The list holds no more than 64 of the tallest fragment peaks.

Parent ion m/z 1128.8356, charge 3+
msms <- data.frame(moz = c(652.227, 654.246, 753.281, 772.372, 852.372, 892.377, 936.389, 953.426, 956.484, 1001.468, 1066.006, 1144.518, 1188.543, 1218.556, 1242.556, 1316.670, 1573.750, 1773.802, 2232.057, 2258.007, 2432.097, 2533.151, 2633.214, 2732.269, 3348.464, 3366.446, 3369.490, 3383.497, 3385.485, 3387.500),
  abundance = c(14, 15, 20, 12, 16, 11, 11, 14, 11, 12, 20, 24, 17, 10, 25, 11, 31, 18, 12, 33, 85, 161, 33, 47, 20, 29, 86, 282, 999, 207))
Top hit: [+27.9949]-AHQTGETVTGSGTQTQAGATQTVEQDSSHQTGR
Estimated probability: 20%
Runners-up: AHQT[+27.9949]GETVTGSGTQTQAGATQTVEQDSSHQTGR (5%); AHQTGET[+27.9949]VTGSGTQTQAGATQTVEQDSSHQTGR (5%); something unlisted (70%)
Localization is not certain.
Measured neutral mass: 3383.485 Da
Peak identities (first sequence):
| m/z | ion |
|---|---|
| 772.372 | y7 |
| 852.372 | b8 |
| 936.389 | b9-NH3 |
| 953.426 | b9 |
| 1001.468 | y19^2 |
| 1144.518 | y10 |
| 1573.750 | y14 |
| 2432.097 | y24 |
| 2533.151 | y25 |

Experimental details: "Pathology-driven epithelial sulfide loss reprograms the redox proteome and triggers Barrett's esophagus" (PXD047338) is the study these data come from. Origin (species): Homo sapiens. The digestion used trypsin. Instrument = timsTOF Pro 2.